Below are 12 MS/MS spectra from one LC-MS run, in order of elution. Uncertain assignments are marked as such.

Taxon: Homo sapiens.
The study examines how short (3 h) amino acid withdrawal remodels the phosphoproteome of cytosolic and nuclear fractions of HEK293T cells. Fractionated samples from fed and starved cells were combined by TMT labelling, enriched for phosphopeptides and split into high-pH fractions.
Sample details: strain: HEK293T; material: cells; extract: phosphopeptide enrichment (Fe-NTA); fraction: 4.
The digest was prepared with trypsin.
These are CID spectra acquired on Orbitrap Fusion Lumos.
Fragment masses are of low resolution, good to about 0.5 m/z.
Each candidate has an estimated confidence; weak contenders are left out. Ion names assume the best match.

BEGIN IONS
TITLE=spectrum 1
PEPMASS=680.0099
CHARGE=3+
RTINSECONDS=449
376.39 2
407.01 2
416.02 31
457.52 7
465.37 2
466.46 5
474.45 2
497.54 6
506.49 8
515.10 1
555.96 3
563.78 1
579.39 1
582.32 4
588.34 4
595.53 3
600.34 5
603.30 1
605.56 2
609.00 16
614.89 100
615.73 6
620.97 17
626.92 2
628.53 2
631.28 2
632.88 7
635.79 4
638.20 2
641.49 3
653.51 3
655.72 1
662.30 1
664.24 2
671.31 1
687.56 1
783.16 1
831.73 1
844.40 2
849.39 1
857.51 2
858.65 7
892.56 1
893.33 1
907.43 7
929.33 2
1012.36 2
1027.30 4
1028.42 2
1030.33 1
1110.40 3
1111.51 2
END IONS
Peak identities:
416.02: y3++
506.49: y4++
1027.30: b6
653.51: b8++
457.52: y4-H3PO4++
1110.40: b7-H3PO4
555.96: b7-H3PO4++
1028.42: b6 iso1
1111.51: b7-H3PO4 iso1
Interpretation: (+229.16)-RT(+79.97)SEEDT(+79.97)PK(+229.16)K(+229.16), 0.60; (+229.16)-RTS(+79.97)EEDT(+79.97)PK(+229.16)K(+229.16), 0.35
Protein's organism: Homo sapiens
Neutral mass: 2037.008 Da

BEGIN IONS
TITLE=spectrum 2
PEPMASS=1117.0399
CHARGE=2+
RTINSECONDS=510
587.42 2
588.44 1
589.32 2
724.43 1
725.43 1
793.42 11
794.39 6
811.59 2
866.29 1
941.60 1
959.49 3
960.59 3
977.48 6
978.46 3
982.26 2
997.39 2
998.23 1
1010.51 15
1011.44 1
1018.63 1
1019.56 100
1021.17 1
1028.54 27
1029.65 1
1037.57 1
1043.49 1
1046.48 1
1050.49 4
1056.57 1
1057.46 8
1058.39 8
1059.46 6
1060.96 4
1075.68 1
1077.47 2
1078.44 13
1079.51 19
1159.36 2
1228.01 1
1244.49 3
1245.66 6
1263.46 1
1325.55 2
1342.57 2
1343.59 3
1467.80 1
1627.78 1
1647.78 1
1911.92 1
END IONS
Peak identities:
589.32: y5
1245.66: y11
1244.49: y12-H3PO4
793.42: b3-H3PO4
977.48: b5-H3PO4
1057.46: b5-H2O
1058.39: b5-NH3
794.39: b3-H3PO4 iso1
978.46: b5-H3PO4 iso1
1059.46: b5-NH3 iso1
Interpretation: (+229.16)-K(+229.16)HS(+79.97)PSPPPPT(+79.97)PTESR, 0.80; (+229.16)-K(+229.16)HS(+79.97)PS(+79.97)PPPPTPTESR, 0.10; (+229.16)-K(+229.16)HSPS(+79.97)PPPPT(+79.97)PTESR, 0.05
Protein's organism: Homo sapiens
Neutral mass: 2232.065 Da

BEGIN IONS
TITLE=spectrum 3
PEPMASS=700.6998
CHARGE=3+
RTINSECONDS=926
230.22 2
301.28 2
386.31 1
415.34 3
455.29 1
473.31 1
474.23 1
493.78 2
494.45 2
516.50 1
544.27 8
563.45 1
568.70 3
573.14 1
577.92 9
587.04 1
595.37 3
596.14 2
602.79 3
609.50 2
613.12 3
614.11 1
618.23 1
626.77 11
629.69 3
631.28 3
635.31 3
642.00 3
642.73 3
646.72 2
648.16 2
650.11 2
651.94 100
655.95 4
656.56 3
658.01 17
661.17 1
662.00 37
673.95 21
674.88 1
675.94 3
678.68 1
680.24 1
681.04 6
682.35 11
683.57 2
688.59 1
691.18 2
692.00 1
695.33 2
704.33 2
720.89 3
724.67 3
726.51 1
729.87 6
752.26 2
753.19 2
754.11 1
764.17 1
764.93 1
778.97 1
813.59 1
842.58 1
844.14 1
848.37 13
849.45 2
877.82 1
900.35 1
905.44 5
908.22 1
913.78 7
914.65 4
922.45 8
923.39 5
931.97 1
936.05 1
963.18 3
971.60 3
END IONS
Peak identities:
595.37: y5
848.37: y8
651.94: y10++
415.34: b2
544.27: b3
631.28: b4
635.31: y6-NH3
729.87: y12-H3PO4++
577.92: b7-H3PO4++
675.94: b9-H3PO4++
626.77: b7++ or b8-H3PO4++
849.45: y8 iso1
Interpretation: (+229.16)-ANESS(+79.97)PK(+229.16)PVGPPPER, 0.85; (+229.16)-ANES(+79.97)SPK(+229.16)PVGPPPER, 0.10
Precursor error: -2.0 ppm
Protein's organism: Homo sapiens
Neutral mass: 2099.078 Da
Residues whose order the peaks leave open: A1-N2, P6-K7, P8-G10, P11-R15

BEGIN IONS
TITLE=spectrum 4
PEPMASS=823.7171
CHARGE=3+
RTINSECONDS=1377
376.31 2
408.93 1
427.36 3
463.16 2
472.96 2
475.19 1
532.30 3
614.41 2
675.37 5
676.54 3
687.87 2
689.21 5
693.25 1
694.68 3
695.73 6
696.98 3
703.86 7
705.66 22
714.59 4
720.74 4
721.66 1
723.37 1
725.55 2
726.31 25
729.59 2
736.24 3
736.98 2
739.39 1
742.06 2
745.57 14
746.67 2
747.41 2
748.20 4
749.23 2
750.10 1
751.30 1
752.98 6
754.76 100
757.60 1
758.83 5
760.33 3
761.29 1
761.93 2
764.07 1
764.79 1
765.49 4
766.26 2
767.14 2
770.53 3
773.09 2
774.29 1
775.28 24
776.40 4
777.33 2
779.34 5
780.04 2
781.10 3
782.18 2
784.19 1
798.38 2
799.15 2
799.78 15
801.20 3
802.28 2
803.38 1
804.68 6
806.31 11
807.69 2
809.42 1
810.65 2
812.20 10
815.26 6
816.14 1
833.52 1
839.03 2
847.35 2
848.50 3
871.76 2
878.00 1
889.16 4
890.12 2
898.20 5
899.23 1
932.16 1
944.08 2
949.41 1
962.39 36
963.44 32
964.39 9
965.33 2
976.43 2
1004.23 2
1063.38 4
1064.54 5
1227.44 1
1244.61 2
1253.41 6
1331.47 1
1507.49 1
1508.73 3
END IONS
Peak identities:
1063.38: y8
754.76: y12++
847.35: y14++
675.37: b5
962.39: b8
703.86: b12++
745.57: y12-H2O++
705.66: y11++ or y12-H3PO4++
Interpretation: (+229.16)-SSATVTGEPPSYSS(+79.97)GSDSSK(+229.16), 0.40; (+229.16)-SSATVTGEPPSYSSGSDS(+79.97)SK(+229.16), 0.25; (+229.16)-SSATVTGEPPSYSSGS(+79.97)DSSK(+229.16), 0.20; (+229.16)-SSATVTGEPPSYSSGSDSS(+79.97)K(+229.16), 0.10
Protein's organism: Homo sapiens
Neutral mass: 2468.129 Da

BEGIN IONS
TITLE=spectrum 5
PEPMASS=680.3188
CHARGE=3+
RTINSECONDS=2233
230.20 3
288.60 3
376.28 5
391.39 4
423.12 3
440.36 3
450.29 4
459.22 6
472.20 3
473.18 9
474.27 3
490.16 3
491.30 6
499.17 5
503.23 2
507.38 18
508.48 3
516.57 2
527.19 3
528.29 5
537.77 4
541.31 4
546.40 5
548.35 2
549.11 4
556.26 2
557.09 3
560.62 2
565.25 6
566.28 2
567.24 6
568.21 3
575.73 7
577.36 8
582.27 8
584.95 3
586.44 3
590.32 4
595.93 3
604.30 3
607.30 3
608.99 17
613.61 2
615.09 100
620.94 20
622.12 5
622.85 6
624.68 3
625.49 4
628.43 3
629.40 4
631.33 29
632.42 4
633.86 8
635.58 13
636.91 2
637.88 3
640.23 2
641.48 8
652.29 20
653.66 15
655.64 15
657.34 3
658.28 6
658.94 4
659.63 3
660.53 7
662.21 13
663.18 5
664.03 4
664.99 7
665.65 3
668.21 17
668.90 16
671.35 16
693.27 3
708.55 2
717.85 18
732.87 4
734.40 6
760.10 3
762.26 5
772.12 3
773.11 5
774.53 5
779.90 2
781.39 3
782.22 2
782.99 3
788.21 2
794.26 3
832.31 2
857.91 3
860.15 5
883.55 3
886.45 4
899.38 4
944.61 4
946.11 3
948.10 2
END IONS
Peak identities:
459.22: y4
546.40: y5
693.27: y6
633.86: y11++
717.85: y13++
886.45: b6
668.90: y13-H3PO4++
507.38: b3-H3PO4
604.30: b4-H3PO4
473.18: b8-H3PO4++ or y13-H2O+++
508.48: b3-H3PO4 iso1
Interpretation: (+229.16)-AHS(+79.97)PALGVHS(+79.97)FSGVQR, 0.90; (+229.16)-AHS(+79.97)PALGVHSFS(+79.97)GVQR, 0.10
Precursor error: -2.2 ppm
Protein's organism: Homo sapiens
Neutral mass: 2037.935 Da
Residues whose order the peaks leave open: A1-S3, P4-A5, G7-S10, G13-R16

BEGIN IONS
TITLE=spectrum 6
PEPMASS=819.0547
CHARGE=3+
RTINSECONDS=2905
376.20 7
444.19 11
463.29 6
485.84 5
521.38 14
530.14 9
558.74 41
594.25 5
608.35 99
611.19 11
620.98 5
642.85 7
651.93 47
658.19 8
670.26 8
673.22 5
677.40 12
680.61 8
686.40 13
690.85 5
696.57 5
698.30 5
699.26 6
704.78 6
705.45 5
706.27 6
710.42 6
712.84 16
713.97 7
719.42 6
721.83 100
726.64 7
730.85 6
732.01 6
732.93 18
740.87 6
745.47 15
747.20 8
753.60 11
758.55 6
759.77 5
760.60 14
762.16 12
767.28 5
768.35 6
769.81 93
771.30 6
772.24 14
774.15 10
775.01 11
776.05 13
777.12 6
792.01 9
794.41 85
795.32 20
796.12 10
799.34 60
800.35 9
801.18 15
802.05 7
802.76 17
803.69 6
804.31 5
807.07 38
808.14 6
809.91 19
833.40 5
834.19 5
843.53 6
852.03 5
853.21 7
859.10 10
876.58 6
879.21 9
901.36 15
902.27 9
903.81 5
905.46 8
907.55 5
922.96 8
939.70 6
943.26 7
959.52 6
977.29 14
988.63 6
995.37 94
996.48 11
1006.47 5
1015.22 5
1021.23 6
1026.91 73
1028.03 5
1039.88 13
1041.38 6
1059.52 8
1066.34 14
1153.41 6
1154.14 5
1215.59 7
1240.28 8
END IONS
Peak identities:
444.19: y4
611.19: y5
995.37: y9
1066.34: y10
1153.41: y11
1240.28: y12
670.26: y13++
673.22: b5
772.24: b6
901.36: b7
1059.52: b9
558.74: b10++
1215.59: b11
608.35: b11++
651.93: b12++
977.29: y9-H2O
686.40: b13-H2O++
721.83: b14-H2O++
902.27: b7 iso1
996.48: y9 iso1
Interpretation: (+229.16)-LASTAVESAGVSSAPEGTS(+79.97)PGDR, 0.85
Precursor error: -2.3 ppm
Protein's organism: Homo sapiens
Neutral mass: 2454.142 Da
Residues whose order the peaks leave open: L1-A5, S8-A9, P15-T18, P20-R23

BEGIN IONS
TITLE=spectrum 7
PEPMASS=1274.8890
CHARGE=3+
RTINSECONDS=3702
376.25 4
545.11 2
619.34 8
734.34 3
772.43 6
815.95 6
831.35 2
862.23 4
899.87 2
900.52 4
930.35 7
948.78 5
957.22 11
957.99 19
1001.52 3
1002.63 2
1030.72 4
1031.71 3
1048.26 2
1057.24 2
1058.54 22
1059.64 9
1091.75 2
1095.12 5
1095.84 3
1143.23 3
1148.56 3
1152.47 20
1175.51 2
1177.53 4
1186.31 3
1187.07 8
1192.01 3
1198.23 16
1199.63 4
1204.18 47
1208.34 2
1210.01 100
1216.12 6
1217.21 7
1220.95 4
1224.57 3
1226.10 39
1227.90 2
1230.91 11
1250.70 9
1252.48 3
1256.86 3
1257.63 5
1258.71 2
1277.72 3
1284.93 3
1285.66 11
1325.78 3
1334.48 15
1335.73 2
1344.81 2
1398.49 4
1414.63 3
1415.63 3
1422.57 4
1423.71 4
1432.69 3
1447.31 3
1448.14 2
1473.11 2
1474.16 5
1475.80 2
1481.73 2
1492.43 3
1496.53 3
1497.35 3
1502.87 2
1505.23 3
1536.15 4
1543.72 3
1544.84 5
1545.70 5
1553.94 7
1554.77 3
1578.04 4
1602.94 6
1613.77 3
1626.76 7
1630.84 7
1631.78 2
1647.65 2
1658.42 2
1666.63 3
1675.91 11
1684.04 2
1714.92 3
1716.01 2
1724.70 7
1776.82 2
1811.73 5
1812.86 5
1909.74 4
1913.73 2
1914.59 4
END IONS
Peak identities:
376.25: y1
619.34: y3
734.34: y4
1058.54: y7
1909.74: y13
545.11: b3
831.35: b6
930.35: b7
1001.52: b8
1148.56: b9
1277.72: b10
1414.63: b11
1543.72: b12
899.87: b15++
1913.73: b16
957.22: b16++
1095.12: b18++
1152.47: b19++
1666.63: b27++
1811.73: y13-H3PO4
1224.57: y19-H3PO4++
1250.70: b21-H3PO4++
1334.48: b22-H3PO4++
1553.94: b26-H3PO4++
1002.63: b8 iso1
1059.64: y7 iso1
1415.63: b11 iso1
1812.86: y13-H3PO4 iso1
Interpretation: (+229.16)-EGETQGVAFEHESPADFQNS(+79.97)QS(+79.97)PVQDQDK(+229.16), 0.98
Precursor error: -1.3 ppm
Protein's organism: Homo sapiens
Neutral mass: 3821.645 Da
Residues whose order the peaks leave open: E1-E3, T4-G6, S13-A15, F17-Q18, S20-S22, P23-Q25

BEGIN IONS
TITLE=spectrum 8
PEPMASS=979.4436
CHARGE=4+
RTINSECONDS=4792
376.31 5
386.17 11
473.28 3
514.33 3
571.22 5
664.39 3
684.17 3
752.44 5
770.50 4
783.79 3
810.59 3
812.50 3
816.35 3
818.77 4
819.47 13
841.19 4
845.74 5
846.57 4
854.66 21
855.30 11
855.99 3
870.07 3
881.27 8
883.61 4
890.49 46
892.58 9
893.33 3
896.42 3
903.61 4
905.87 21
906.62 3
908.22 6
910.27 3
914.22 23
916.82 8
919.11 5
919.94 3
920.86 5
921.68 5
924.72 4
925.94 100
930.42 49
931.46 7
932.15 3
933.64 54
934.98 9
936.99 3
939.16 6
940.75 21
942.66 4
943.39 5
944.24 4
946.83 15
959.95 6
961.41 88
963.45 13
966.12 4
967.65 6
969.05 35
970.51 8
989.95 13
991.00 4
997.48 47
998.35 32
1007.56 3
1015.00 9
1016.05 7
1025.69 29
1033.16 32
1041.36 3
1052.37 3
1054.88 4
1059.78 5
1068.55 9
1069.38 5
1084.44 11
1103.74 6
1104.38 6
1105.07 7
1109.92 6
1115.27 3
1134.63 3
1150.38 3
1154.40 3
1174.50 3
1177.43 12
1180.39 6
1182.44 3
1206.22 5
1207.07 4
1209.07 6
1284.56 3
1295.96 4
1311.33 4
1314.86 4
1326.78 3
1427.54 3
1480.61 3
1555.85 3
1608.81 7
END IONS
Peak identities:
386.17: y3
514.33: y5
571.22: y6
812.50: y8
883.61: y9
970.51: y10
1326.78: y14
1555.85: y17
933.64: y21++
969.05: y22++
997.48: y23++
1033.16: y24++
1068.55: y25++
892.58: b6
819.47: b13++
890.49: b15++
925.94: b16++
961.41: b17++
989.95: b18++
1608.81: y18-H2O
Interpretation: (+229.16)-M(+15.99)GPPS(+79.97)PGDDEEEAAAAAGAPAAAGATGDLASAQLGGAPNR, 0.99
Precursor error: -4.5 ppm
Protein's organism: Homo sapiens
Neutral mass: 3913.745 Da
Residues whose order the peaks leave open: M1-P6, G7-A13, P20-A23, G24-T26, G27-A30, Q33-L34, G36-A37, P38-R40

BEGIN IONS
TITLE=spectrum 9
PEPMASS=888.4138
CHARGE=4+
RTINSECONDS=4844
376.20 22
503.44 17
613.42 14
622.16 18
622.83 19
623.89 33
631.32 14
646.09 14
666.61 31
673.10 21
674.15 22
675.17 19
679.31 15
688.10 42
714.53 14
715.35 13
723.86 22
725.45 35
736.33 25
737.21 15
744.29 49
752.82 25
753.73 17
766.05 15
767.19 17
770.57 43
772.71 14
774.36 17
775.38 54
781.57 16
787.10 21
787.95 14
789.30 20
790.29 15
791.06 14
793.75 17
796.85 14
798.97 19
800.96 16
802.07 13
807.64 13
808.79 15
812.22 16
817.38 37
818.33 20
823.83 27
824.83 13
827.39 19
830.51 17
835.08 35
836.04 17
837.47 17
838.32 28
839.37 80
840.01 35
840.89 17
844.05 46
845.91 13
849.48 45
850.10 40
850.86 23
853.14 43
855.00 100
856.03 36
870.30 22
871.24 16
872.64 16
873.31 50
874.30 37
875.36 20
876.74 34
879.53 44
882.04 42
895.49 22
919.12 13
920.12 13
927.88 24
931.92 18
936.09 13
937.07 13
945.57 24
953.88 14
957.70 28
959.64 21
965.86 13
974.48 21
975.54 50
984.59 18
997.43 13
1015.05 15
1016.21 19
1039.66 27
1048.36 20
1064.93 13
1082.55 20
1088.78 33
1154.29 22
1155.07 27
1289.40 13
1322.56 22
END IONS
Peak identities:
503.44: y4
631.32: y5
744.29: y6
873.31: y7
974.48: y8
666.61: y9++
882.04: y13++
1039.66: y16++
1289.40: b19++ or y21-H2O++
Interpretation: (+229.16)-MLAES(+79.97)DESGDEESVSQTDK(+229.16)TELQNTLR, 0.55; (+229.16)-MLAESDES(+79.97)GDEESVSQTDK(+229.16)TELQNTLR, 0.40
Protein's organism: Homo sapiens
Neutral mass: 3549.626 Da

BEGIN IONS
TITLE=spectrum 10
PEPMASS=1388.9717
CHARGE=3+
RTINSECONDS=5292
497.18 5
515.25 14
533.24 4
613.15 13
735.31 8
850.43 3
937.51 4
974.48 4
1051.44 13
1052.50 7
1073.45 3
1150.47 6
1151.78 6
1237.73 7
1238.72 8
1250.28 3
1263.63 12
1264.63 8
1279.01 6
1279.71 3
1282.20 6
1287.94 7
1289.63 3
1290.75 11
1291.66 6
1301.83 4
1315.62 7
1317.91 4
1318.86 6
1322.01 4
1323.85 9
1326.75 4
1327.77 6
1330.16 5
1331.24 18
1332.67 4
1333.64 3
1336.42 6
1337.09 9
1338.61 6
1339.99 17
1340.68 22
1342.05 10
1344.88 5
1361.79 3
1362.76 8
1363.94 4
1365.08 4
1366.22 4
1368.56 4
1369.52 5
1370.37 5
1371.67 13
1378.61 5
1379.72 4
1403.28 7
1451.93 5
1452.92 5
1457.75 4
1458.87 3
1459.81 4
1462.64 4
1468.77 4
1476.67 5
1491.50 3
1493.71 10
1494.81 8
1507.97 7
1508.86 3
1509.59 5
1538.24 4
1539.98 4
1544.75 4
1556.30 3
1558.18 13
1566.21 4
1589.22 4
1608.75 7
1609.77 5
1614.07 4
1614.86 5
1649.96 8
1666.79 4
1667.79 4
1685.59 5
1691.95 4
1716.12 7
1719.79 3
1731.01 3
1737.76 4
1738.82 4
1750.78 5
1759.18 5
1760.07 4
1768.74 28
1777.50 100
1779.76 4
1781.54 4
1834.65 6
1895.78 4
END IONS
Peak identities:
735.31: y4
850.43: y5
937.51: y6
1051.44: y7
1150.47: y8
1263.63: y9
1378.61: y10
1493.71: y11
1608.75: y12
1737.76: y13
613.15: b3
1289.63: b10
1558.18: b27++
1476.67: y11-NH3
515.25: b3-H3PO4
1052.50: y7 iso1
1264.63: y9 iso1
1379.72: y10 iso1
1494.81: y11 iso1
1609.77: y12 iso1
1738.82: y13 iso1
Interpretation: (+229.16)-TS(+79.97)DPSAAVNHVSSTTSLGENYEDDDLVNSDEVMK(+229.16), 0.30; (+229.16)-T(+79.97)SDPSAAVNHVSSTTSLGENYEDDDLVNSDEVMK(+229.16), 0.15; (+229.16)-TSDPSAAVNHVSSTTS(+79.97)LGENYEDDDLVNSDEVMK(+229.16), 0.15; (+229.16)-TSDPS(+79.97)AAVNHVSSTTSLGENYEDDDLVNSDEVMK(+229.16), 0.10
Neutral mass: 4163.893 Da

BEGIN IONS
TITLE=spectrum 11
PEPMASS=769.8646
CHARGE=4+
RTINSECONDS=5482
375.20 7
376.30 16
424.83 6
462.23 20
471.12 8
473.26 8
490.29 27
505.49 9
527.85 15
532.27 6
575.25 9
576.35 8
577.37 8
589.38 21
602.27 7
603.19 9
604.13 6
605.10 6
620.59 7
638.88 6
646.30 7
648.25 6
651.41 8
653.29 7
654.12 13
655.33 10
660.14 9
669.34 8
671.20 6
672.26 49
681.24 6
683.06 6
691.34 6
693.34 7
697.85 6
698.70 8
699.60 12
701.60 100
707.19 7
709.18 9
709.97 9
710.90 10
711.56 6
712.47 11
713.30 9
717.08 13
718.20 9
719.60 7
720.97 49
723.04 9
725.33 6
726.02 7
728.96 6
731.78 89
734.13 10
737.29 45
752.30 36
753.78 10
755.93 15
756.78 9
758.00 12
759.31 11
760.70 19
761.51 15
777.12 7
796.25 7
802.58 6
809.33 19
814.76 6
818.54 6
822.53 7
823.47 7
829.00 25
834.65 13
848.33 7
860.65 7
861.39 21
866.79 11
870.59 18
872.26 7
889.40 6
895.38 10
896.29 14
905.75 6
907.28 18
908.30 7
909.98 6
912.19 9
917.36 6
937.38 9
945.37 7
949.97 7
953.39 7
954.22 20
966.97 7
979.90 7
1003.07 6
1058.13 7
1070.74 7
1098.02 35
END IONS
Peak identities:
375.20: y3
462.23: y4
575.25: y5
646.30: y6
937.38: y8
949.97: y17++
1058.13: y19++
848.33: b6
759.31: b5-H2O
Interpretation: (+229.16)-SPS(+79.97)PVANTDASVNQDIAYYQALSAER, 0.65; (+229.16)-S(+79.97)PSPVANTDASVNQDIAYYQALSAER, 0.20
Protein's organism: Homo sapiens
Neutral mass: 3075.429 Da

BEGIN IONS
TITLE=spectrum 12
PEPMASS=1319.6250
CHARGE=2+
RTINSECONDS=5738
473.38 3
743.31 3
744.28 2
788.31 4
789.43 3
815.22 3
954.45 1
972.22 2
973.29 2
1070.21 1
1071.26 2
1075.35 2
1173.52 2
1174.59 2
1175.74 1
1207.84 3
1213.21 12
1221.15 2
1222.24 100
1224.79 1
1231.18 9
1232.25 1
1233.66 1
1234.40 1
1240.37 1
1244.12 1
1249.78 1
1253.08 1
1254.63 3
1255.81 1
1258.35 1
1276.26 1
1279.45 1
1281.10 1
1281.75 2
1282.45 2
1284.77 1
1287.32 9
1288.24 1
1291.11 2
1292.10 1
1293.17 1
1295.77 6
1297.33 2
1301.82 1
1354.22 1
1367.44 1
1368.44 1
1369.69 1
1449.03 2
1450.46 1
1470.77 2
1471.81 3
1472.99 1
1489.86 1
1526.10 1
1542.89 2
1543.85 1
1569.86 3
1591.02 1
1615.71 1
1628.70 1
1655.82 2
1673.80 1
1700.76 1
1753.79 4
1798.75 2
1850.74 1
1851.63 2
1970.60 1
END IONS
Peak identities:
473.38: y2
788.31: y5
743.31: b4
1254.63: y9-H3PO4
1470.77: b11-H3PO4
744.28: b4 iso1
1255.81: y9-H3PO4 iso1
Interpretation: (+229.16)-RLEDAFIVIS(+79.97)DS(+79.97)DGEEPK(+229.16), 0.90
Precursor error: -1.0 ppm
Protein's organism: Homo sapiens
Neutral mass: 2637.235 Da
Residues whose order the peaks leave open: R1-D4, A5-D13, G14-E16, P17-K18